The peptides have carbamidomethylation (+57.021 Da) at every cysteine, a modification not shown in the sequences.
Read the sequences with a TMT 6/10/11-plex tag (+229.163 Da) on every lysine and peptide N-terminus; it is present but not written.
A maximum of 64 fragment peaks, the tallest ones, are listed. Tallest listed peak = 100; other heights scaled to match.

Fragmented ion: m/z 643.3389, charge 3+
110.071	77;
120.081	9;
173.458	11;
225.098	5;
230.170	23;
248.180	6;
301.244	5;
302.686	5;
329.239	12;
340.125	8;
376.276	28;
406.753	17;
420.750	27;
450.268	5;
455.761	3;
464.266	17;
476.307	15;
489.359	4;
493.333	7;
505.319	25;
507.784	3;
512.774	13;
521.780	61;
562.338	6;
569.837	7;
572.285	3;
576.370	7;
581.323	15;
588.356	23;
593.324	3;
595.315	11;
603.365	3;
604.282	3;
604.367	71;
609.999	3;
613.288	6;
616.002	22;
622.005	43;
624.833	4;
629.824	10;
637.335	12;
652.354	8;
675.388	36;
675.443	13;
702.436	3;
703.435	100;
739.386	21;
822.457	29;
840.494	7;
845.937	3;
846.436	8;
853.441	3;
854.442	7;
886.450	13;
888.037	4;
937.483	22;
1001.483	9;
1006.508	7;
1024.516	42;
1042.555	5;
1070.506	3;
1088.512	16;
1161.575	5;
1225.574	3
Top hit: VFQVHSDFSM[Oxidation]EK
P(correct): 99%
Modifications: oxidation on M10; Formula: C81[13C]8H136N18[15N]2O25S; Monoisotopic mass: 1926.9915 Da; Explained intensity: 84%; Cleavages seen: 11 of 11; Organism: Homo sapiens; Observed mass: 1926.995 Da; Order taken from the database: none
Matched peaks:
376.276	y1 +K
505.319	y2 +E
652.354	y3 +M[Oxidation]
739.386	y4 +S
886.450	y5 +F
1001.483	y6 +D
1088.512	y7 +S
1225.574	y8 +H
613.288	y8 2+
329.239	b1 +V
476.307	b2 +F
604.367	b3 +Q
703.435	b4 +V
840.494	b5 +H
420.750	b5 2+
464.266	b6 2+ +S
1042.555	b7 +D
521.780	b7 2+
595.315	b8 2+ +F
588.356	y3-CH4SO
675.388	y4-CH4SO
822.457	y5-CH4SO
937.483	y6-CH4SO
1024.516	y7-CH4SO
1070.506	y7-H2O
1161.575	y8-CH4SO
604.282	y8-H2O 2+
512.774	b7-H2O 2+
629.824	b9-H2O 2+
301.244	a1
576.370	a3
675.443	a4
622.005	precursor-CH4SO 3+
637.335	precursor-H2O 3+
225.098	int. HS
340.125	int. HSD
110.071	immonium H
120.081	immonium F
230.170	intact tag

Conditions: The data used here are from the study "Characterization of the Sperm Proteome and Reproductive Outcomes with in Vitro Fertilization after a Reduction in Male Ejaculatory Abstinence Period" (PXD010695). The sample material stems from Homo sapiens. Proteins were proteolysed with trypsin. For these measurements the instrument was Orbitrap Fusion and fragmentation was done by HCD.